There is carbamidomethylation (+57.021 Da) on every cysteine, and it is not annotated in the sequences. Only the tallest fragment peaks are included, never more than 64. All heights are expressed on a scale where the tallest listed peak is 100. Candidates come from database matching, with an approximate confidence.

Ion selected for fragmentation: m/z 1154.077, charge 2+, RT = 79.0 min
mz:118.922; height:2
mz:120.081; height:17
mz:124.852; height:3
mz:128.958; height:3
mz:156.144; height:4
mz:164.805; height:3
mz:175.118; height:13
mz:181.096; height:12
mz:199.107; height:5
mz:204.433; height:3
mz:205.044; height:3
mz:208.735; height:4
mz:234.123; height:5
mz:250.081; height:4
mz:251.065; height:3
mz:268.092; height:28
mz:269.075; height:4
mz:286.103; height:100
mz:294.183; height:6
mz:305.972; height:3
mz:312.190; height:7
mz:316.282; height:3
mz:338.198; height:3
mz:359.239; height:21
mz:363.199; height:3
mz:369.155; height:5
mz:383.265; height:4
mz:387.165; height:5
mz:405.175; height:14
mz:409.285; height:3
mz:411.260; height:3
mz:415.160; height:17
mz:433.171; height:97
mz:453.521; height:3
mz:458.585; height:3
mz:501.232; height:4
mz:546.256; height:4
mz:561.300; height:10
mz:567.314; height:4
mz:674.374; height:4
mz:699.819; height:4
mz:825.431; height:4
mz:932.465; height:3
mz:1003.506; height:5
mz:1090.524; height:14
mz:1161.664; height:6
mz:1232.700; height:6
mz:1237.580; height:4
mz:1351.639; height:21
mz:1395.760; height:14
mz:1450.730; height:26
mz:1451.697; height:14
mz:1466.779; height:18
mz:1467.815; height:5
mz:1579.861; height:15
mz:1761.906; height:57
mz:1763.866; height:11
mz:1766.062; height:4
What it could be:
- [+42.0106]-ENFIPTIVNFSAEEISDAIR [strong]
Calculated mass: 2306.1430 Da
Matched intensity: 73%
Protein: Cytoplasmic dynein 1 heavy chain 1 (DYNC1H1, Q14204)
Protein's organism: Homo sapiens
Precursor neutral mass: 2306.139 Da
Identified fragments:
175.12	y1
359.24	y3
561.30	y5
674.37	y6
932.47	y8
1003.51	y9
1090.52	y10
1351.64	y12
1450.73	y13
1761.91	y16
286.10	b2
433.17	b3
546.26	b4
268.09	b2-H2O
269.08	b2-NH3
415.16	b3-H2O
405.18	a3
181.10	int(PT-H2O)
199.11	int(PT)
294.18	int(IPT-H2O)
312.19	int(IPT)
411.26	int(PTIV)
120.08	immonium F

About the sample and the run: The sample was taken from Homo sapiens. Experimental condition: run type: fraction series; material: kidney cortex biopsy, pooled; fraction: gel slice 03. Digestion of the proteins employed trypsin. These spectra were measured on Q Exactive HF.